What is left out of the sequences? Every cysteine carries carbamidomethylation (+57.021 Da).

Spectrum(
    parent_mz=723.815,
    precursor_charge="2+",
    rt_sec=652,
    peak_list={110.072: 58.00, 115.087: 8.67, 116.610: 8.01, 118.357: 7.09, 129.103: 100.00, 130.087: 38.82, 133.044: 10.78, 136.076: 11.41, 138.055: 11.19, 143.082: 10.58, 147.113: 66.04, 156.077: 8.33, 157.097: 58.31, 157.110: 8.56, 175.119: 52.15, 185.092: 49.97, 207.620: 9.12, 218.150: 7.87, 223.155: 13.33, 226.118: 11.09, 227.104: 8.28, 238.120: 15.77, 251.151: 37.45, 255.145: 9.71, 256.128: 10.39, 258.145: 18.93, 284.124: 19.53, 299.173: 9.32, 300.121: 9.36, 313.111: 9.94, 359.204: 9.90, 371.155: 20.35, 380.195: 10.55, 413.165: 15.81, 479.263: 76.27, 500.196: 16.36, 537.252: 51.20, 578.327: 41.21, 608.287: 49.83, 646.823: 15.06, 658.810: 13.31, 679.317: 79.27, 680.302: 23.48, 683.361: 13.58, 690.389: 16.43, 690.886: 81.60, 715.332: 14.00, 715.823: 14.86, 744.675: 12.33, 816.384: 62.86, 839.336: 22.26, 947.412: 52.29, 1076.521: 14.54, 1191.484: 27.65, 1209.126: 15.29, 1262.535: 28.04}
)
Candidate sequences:
* SPADEMHAASSSEK: high
Formula: C57H91N17O25S; Intensity explained: 60%; Bond coverage: 10 of 13; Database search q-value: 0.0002; Organism: Apis mellifera; Order not fixed by the main ion series: S10-E13
Peaks accounted for:
110.07 immonium H
115.09 int(AA-28)
129.10 y1-18
130.09 y1-17
143.08 int(AA)
147.11 y1
157.10 a2
185.09 b2
238.12 b3-18
256.13 b3
258.15 y2-18
284.12 int(PAD)
371.16 b4
413.17 int(PADE)
500.20 b5
537.25 y5
608.29 y6
679.32 y7
680.30 y13^2+
816.38 y8
839.34 b8
947.41 y9
1191.48 y11
1262.54 y12

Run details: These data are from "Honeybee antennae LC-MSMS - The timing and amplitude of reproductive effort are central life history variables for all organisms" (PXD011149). Organism: Apis mellifera. The peptides result from digestion with trypsin. Instrument for these spectra: Q Exactive.